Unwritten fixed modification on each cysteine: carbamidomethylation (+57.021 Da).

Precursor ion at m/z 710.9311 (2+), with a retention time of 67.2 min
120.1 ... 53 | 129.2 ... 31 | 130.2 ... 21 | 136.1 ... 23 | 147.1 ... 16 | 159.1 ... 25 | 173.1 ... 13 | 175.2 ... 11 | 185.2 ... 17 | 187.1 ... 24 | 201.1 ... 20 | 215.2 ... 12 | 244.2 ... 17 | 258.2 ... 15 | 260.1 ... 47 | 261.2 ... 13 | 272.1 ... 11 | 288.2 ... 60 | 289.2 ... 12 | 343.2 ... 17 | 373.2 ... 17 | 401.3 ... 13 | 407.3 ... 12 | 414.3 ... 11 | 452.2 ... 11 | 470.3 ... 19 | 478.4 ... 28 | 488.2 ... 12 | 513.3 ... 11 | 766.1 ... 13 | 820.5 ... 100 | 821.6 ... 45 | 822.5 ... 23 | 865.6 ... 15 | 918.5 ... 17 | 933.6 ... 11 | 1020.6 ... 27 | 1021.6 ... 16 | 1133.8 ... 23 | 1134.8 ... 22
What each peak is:
* 147.1 = y1+ +K
* 343.2 = y3+ +PV
* 414.3 = y4+ +A
* 513.3 = y5+ +V
* 820.5 = y8+ +PPI
* 933.6 = y9+ +L
* 1020.6 = y10+ +S
* 1133.8 = y11+ +L
* 288.2 = b2+ +TW
* 401.3 = b3+ +L
* 488.2 = b4+ +S
* 129.2 = y1-H2O+
* 470.3 = b4-H2O+
* 260.1 = a2+
* 373.2 = a3+
* 159.1 = imm. W
* 821.6 = y8+ isotope
* 1021.6 = y10+ isotope
Matches:
1. TWLSLPPIVAPVK - 99%
Modifications: none
Molecular formula: C70H113N15O16
Calculated monoisotopic mass: 1419.8490 Da
Intensity explained: 55%
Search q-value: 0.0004
Observed mass: 1419.848 Da

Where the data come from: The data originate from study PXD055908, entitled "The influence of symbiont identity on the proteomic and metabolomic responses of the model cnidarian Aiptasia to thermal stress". Sample species: Exaiptasia diaphana. The sample: material: host tissue fraction (symbionts removed). Enzymatic digestion was performed using trypsin. Acquired on Orbitrap Fusion Lumos with HCD. MS2 resolution: low (0.5 m/z tolerance).